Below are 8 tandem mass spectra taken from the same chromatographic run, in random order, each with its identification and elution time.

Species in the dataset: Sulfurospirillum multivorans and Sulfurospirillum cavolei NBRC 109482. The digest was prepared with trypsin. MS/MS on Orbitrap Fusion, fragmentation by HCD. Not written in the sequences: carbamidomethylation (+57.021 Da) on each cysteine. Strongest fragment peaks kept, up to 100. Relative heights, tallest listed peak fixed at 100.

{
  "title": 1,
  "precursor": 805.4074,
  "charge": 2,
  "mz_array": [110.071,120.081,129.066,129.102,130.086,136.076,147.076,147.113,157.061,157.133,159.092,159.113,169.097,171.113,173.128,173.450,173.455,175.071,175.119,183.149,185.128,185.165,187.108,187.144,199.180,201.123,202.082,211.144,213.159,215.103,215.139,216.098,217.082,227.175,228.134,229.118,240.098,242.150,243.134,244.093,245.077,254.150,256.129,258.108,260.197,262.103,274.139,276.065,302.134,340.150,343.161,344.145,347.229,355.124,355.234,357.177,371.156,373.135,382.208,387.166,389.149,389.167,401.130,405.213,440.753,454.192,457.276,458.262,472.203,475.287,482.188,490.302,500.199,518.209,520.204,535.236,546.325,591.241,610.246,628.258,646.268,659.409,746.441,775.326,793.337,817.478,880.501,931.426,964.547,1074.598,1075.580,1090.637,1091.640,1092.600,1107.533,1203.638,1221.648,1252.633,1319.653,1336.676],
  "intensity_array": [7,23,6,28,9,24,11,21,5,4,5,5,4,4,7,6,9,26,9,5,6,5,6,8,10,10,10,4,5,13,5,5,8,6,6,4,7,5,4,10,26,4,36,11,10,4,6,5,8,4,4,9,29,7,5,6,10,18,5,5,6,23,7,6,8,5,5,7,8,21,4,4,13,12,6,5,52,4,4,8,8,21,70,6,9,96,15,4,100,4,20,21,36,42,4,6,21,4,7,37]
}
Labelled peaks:
147.113 y1
260.197 y2
347.229 y3
475.287 y4
546.325 y5
659.409 y6
746.441 y7
817.478 y8
964.547 y9
1092.600 y10
1221.648 y11
1336.676 y12
175.071 b2
274.139 b3
389.167 b4
518.209 b5
646.268 b6
793.337 b7
129.102 y1-H2O
130.086 y1-NH3
457.276 y4-H2O
458.262 y4-NH3
1074.598 y10-H2O
1075.580 y10-NH3
1203.638 y11-H2O
1319.653 y12-NH3
157.061 b2-H2O
256.129 b3-H2O
371.156 b4-H2O
500.199 b5-H2O
628.258 b6-H2O
775.326 b7-H2O
147.076 a2
157.133 IA-CO internal
159.113 SV-CO internal
169.097 SV-H2O internal
173.128 SI-CO internal
185.128 IA internal
187.108 SV internal
201.123 SI internal
215.103 VD internal
216.098 QS internal
217.082 DE-CO internal
240.098 EQ-H2O internal
245.077 DE internal
258.108 EQ internal
302.134 SVD internal
344.145 VDE internal
355.124 DEQ-H2O internal
373.135 DEQ internal
472.203 VDEQ internal
520.204 DEQF internal
120.081 F immonium
Assignment: SSVDEQFASIAQSLK
Est. probability: 0.99
Elution time: 65.4 minutes

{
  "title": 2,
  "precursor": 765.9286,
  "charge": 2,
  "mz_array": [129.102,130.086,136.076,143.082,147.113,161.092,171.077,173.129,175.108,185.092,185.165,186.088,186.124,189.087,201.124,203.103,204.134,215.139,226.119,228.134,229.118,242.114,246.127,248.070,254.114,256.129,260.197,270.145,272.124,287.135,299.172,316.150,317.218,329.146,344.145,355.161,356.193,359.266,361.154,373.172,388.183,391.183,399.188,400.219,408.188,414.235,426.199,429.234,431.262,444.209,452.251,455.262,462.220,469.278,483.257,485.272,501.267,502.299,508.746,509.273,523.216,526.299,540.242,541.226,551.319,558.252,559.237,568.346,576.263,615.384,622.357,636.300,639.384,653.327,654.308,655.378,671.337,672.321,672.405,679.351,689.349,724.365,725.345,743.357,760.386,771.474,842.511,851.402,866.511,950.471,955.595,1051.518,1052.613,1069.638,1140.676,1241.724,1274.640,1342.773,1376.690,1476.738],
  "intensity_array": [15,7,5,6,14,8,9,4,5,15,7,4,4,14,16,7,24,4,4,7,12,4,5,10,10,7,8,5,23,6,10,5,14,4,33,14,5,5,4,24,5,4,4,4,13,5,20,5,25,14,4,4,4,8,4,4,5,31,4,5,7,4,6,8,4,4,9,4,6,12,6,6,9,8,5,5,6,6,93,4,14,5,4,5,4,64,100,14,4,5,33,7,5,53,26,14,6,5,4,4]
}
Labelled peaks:
147.113 y1
204.134 y2
317.218 y3
431.262 y4
502.299 y5
615.384 y6
672.405 y7
771.474 y8
842.511 y9
955.595 y10
1069.638 y11
1140.676 y12
1241.724 y13
1342.773 y14
189.087 b2
391.183 b4
462.220 b5
576.263 b6
689.349 b7
760.386 b8
129.102 y1-H2O
130.086 y1-NH3
186.124 y2-H2O
414.235 y4-NH3
485.272 y5-NH3
655.378 y7-NH3
1052.613 y11-NH3
171.077 b2-H2O
272.124 b3-H2O
373.172 b4-H2O
444.209 b5-H2O
558.252 b6-H2O
559.237 b6-NH3
671.337 b7-H2O
672.321 b7-NH3
743.357 b8-NH3
161.092 a2
175.108 TT-CO internal
185.092 TT-H2O internal
186.088 AN internal
203.103 TT internal
228.134 NL internal
287.135 TAN internal
299.172 ANL internal
356.193 GLAN internal
388.183 TTAN internal
400.219 TANL internal
Assignment: STTTANLAVGLANLGK
Est. probability: 0.99
Elution time: 57.0 minutes

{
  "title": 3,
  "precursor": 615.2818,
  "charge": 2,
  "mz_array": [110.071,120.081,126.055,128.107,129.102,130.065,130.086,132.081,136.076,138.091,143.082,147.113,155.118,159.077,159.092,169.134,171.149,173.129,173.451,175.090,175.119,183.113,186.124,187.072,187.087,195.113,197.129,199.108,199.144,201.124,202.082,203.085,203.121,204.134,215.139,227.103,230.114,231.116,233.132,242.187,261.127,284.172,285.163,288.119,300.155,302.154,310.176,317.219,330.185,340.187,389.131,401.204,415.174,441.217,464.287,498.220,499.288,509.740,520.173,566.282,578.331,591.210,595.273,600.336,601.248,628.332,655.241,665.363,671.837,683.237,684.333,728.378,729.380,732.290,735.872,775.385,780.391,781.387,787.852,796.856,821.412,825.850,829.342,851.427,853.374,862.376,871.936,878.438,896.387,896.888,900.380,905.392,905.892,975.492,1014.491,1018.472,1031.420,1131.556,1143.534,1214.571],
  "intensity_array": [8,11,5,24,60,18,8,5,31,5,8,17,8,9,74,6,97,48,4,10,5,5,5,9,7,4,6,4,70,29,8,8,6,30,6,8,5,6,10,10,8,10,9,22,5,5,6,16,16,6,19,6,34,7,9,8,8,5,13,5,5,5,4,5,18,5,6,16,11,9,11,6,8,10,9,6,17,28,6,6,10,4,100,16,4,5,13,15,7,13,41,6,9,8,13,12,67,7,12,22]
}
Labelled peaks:
147.113 y1
310.176 y2
441.217 y3
601.248 y4
732.290 y5
829.342 y6
415.174 y6²⁺
900.380 y7
1031.420 y8
199.144 b2
330.185 b3
129.102 y1-H2O
130.086 y1-NH3
171.149 a2
302.154 VMA internal
389.131 PMC internal
520.173 PMCM internal
683.237 PMCMY internal
136.076 Y immonium
Assignment: VVMAPMCMYK
Est. probability: 0.99
Another precursor seems to contribute: VTGEIKAEYADSNFLGK (3+), giving b2 201.124, y2 204.134, y3 317.219, y4 464.287, y5 578.331, y6 665.363, y7 780.391, y8 851.427, y9 1014.491, y10 1143.534, y11 1214.571
Elution time: 47.2 minutes

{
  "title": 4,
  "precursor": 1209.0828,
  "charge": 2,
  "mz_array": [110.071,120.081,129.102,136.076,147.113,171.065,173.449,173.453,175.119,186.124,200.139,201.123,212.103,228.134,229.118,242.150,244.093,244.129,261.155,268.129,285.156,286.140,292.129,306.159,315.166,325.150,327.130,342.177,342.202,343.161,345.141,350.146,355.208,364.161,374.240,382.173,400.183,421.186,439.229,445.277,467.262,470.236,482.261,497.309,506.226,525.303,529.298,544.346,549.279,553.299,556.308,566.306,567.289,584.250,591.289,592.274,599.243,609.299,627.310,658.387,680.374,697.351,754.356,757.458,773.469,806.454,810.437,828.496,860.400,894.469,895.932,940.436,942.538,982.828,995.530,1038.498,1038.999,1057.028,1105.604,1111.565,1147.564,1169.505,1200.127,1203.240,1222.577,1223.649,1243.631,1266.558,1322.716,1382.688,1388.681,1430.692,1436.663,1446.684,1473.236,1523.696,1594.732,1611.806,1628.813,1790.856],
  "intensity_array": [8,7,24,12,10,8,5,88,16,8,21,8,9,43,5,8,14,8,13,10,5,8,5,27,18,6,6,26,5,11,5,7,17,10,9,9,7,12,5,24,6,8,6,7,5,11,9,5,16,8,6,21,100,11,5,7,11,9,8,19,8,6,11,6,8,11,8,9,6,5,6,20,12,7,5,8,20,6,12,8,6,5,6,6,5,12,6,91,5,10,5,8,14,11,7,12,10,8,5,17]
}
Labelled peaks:
175.119 y1
306.159 y2
421.186 y3
584.250 y4
754.356 y6
940.436 y7
1169.505 y9
1266.558 y10
1436.663 y12
1523.696 y13
1594.732 y14
1790.856 y16
895.932 y16²⁺
1038.498 y19²⁺
228.134 b2
342.177 b3
439.229 b4
627.310 b6
894.469 b9
325.150 b3-NH3
609.299 b6-H2O
200.139 a2
268.129 PTS-H2O internal
286.140 PTS internal
315.166 VASG internal
327.130 PND internal
400.183 NPTS internal
482.261 PTSPV internal
525.303 PVASGI internal
553.299 PTSPVA internal
136.076 Y immonium
1038.999 y19²⁺ iso1
Assignment: NINPTSPVASGIPNDWGIYDMR
Est. probability: 0.99
Another precursor seems to contribute: GADKLAHLSDELTYEPLGFAIR (2+), giving b3 244.093, b6 556.308, y7 773.469, b8 806.454
Elution time: 73.2 minutes

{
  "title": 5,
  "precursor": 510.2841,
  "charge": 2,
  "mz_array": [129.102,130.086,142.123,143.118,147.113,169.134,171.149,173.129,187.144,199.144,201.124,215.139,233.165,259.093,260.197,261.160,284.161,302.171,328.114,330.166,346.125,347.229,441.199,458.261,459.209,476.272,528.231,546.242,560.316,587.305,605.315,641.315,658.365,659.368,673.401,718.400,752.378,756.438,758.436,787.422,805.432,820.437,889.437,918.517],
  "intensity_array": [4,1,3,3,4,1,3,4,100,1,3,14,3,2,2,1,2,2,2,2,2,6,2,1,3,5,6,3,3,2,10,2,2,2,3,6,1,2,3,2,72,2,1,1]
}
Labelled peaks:
147.113 y1
260.197 y2
347.229 y3
476.272 y4
605.315 y5
718.400 y6
805.432 y7
918.517 y8
215.139 b2
302.171 b3
129.102 y1-H2O
130.086 y1-NH3
458.261 y4-H2O
587.305 y5-H2O
787.422 y7-H2O
284.161 b3-H2O
187.144 a2
173.129 IS-CO internal
201.124 IS internal
259.093 EE internal
328.114 EES-H2O internal
330.166 SIE internal
346.125 EES internal
459.209 SIEE internal
Assignment: TISIEESIK
Est. probability: 0.99
Elution time: 37.9 minutes

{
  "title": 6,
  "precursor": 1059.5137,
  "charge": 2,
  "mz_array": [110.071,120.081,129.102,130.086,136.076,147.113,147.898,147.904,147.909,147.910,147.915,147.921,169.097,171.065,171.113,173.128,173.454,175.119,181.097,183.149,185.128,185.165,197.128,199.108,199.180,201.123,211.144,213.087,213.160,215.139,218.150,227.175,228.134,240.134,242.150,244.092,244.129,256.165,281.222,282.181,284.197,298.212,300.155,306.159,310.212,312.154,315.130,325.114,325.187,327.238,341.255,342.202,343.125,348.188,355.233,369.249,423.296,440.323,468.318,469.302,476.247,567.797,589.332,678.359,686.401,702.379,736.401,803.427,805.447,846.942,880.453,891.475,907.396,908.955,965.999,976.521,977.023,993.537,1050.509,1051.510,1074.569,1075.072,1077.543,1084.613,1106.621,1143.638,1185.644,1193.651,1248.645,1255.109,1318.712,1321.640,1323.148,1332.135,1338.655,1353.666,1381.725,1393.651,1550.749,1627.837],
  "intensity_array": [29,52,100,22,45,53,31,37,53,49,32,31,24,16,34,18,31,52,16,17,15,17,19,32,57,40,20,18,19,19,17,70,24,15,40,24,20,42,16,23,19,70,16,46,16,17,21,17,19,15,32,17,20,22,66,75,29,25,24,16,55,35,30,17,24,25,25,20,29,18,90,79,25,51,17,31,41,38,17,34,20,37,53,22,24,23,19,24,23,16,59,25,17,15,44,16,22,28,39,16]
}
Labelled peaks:
147.113 y1
348.188 y3
476.247 y5
589.332 y6
736.401 y7
880.453 y9
993.537 y10
1106.621 y11
1193.651 y12
1381.725 y14
215.139 b2
129.102 y1-H2O
130.086 y1-NH3
244.129 y2-NH3
197.128 b2-H2O
1050.509 prec-H2O²⁺
120.081 F immonium
Assignment: LTGTGCM[Oxidation]STSLIGSFLGASNK
Est. probability: 0.99
Elution time: 67.7 minutes

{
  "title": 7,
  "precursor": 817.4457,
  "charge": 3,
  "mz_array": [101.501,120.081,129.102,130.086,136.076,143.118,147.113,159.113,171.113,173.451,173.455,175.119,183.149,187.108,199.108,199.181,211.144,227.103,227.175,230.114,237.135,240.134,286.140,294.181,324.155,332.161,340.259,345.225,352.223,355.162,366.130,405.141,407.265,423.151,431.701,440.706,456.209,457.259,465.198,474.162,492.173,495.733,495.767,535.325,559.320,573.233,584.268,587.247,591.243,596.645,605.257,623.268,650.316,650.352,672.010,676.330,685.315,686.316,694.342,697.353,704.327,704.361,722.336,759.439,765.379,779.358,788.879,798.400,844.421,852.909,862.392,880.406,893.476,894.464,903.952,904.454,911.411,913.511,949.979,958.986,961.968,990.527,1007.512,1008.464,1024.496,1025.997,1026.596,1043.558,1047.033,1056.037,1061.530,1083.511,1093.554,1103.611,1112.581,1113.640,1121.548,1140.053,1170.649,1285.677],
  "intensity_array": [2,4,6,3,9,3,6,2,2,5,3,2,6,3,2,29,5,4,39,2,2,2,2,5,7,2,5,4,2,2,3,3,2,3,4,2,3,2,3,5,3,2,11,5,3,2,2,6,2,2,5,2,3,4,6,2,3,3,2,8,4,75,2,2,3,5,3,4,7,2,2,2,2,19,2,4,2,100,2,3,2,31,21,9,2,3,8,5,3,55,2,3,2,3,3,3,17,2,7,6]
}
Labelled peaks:
147.113 y1
294.181 y2
407.265 y3
535.325 y4
650.352 y5
765.379 y6
893.476 y7
990.527 y8
495.767 y8²⁺
1103.611 y9
894.464 y15²⁺
958.986 y16²⁺
1007.512 y17²⁺
1056.037 y18²⁺
704.361 y18³⁺
1112.581 y19²⁺
227.175 b2
340.259 b3
129.102 y1-H2O
130.086 y1-NH3
1047.033 y18-H2O²⁺
199.181 a2
324.155 PPE internal
456.209 EPTQ internal
584.268 PKDDQ internal
650.316 PPEPTQ internal
685.315 PTQETQ internal
697.353 PKDDQL internal
120.081 F immonium
Assignment: LILPPEPTQETQIPKDDQLFK
Est. probability: 0.99
Another precursor seems to contribute: VSYDGSLPGSIVDAVR (2+), giving y1 175.119, b2 187.108, y3 345.225, b4 465.198, y5 559.320, b7 722.336, y7 759.439, y9 913.511, y10 1026.596, y12 1170.649, y13 1285.677
Elution time: 63.0 minutes

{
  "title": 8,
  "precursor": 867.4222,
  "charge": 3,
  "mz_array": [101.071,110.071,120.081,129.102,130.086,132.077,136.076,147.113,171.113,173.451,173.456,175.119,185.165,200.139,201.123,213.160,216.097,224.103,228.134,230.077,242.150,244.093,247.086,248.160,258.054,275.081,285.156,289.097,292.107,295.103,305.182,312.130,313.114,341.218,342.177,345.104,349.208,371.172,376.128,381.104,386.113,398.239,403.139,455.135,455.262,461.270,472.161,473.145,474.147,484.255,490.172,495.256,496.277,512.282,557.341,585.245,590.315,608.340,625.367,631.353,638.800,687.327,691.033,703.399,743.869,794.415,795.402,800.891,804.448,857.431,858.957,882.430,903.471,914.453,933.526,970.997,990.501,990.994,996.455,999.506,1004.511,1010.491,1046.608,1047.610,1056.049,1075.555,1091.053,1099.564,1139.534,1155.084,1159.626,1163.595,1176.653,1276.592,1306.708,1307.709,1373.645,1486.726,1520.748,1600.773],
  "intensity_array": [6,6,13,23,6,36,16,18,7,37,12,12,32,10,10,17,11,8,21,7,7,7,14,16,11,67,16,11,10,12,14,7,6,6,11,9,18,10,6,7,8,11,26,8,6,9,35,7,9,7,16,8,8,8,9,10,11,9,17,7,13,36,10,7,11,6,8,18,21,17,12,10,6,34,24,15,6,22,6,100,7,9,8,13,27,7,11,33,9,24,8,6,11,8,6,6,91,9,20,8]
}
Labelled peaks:
147.113 y1
248.160 y2
349.208 y3
496.277 y4
795.402 y7
882.430 y8
1010.491 y9
1139.534 y10
1276.592 y11
638.800 y11²⁺
1373.645 y12
687.327 y12²⁺
1486.726 y13
743.869 y13²⁺
1600.773 y14
800.891 y14²⁺
857.431 y15²⁺
914.453 y16²⁺
970.997 y17²⁺
999.506 y18²⁺
1056.049 y19²⁺
1099.564 y20²⁺
1163.595 y21²⁺
275.081 b2
403.139 b3
490.172 b4
129.102 y1-H2O
130.086 y1-NH3
990.501 y18-H2O²⁺
990.994 y18-NH3²⁺
1091.053 y20-NH3²⁺
1155.084 y21-NH3²⁺
258.054 b2-NH3
386.113 b3-NH3
472.161 b4-H2O
473.145 b4-NH3
585.245 b5-H2O
247.086 a2
171.113 IG internal
200.139 LN-CO internal
201.123 SI internal
216.097 QS internal
228.134 LN internal
285.156 GLN internal
289.097 CQ internal
341.218 LNI internal
342.177 NIN internal
376.128 CQS internal
398.239 IGLN internal
455.262 LNIN internal
101.071 Q immonium
110.071 H immonium
120.081 F immonium
Assignment: NCQSIGLNINLPHEQSGNQFTTK
Est. probability: 0.99
Elution time: 52.5 minutes